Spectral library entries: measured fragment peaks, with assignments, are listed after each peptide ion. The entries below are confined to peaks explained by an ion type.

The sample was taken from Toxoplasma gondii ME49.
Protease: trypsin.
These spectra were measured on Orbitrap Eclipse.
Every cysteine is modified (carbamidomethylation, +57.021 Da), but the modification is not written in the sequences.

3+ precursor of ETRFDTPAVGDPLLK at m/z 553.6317
120.080	204	imm F
129.102	999	y1-H2O
130.086	99	y1-NH3
147.113	121	y1
183.149	128	int PL-CO
211.143	132	int PL
260.197	137	y2
455.275	201	y9 2+
470.335	736	y4
631.284	150	b5-H2O
642.383	469	y6
649.296	420	b5
732.330	192	b6-H2O
741.453	543	y7
750.344	608	b6
812.491	315	y8
918.435	476	b8
Conf.: 0.99

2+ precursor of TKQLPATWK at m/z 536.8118
84.044	170	imm Q-NH3
84.080	164	imm K-NH3
86.096	213	imm L/I
129.102	999	y1-H2O
147.113	127	y1
212.139	138	b2-H2O
230.150	248	b2
333.194	99	y2
358.209	180	b3
434.241	139	y3
486.285	181	y8 2+
584.317	101	y5-H2O
602.330	744	y5
715.413	283	y6
825.464	116	y7-H2O
826.440	299	y7-NH3
843.475	528	y7
Conf.: 0.99

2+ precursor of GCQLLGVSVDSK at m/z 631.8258
101.071	341	imm Q
129.102	421	y1-H2O
147.113	197	y1
218.060	121	b2
234.145	219	y2
346.117	246	b3
349.173	139	y3
459.202	193	b4
535.274	470	y5
691.360	999	y7
804.450	801	y8
917.527	288	y9
1045.606	138	y10
Conf.: 0.99

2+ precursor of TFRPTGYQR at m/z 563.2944
101.071	32	imm Q
112.087	47	imm R-NH3
120.081	33	imm F
136.075	45	imm Y
158.092	38	y1-NH3
175.119	258	y1
221.129	277	a2
249.124	99	b2
286.152	39	y2-NH3
361.188	79	y6 2+
377.230	38	a3
388.199	58	b3-NH3
405.225	274	b3
430.723	126	y7-NH3 2+
439.236	77	y7 2+
476.236	29	b8 2+
512.770	71	y8 2+
523.263	48	y4
554.288	143	prec-H2O 2+
554.781	149	prec-NH3 2+
603.326	39	b5
624.311	53	y5
660.346	99	b6
703.350	44	y6-H2O
704.339	55	y6-NH3
721.362	999	y6
795.412	85	a7
823.409	239	b7
860.435	242	y7-NH3
923.472	122	a8
951.465	236	b8
1007.507	28	y8-NH3
Conf.: 0.99

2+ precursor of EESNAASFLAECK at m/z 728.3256
102.055	88	a1
129.102	154	y1-H2O
147.113	153	y1
184.071	83	int SN-H2O
202.082	249	int SN
231.098	334	a2
241.083	281	b2-H2O
259.093	177	b2
273.119	152	int SNA
289.133	134	y2-H2O
307.144	748	y2
328.116	134	b3-H2O
361.119	94	int AEC
418.177	266	y3-H2O
436.188	251	y3
442.160	160	b4-H2O
507.226	486	y4
513.196	542	b5-H2O
620.310	335	y5
767.380	426	y6
854.409	999	y7
925.448	812	y8
996.484	390	y9
1110.520	174	y10
1197.555	382	y11
Conf.: 0.99

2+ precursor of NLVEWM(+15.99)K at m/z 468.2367
84.044	139	imm E-H2O
84.080	318	imm K-NH3
86.096	999	imm L/I
102.055	109	imm E
129.102	365	y1-H2O
130.087	98	y1-NH3
147.113	226	y1
200.139	887	a2
228.134	247	b2
230.150	146	y2-CH4SO
294.149	166	y2
415.197	85	int VEW
416.229	154	y3-CH4SO
480.229	210	y3
545.272	147	y4-CH4SO
591.262	122	y4-H2O
609.271	209	y4
644.339	382	y5-CH4SO
708.339	317	y5
Conf.: 0.99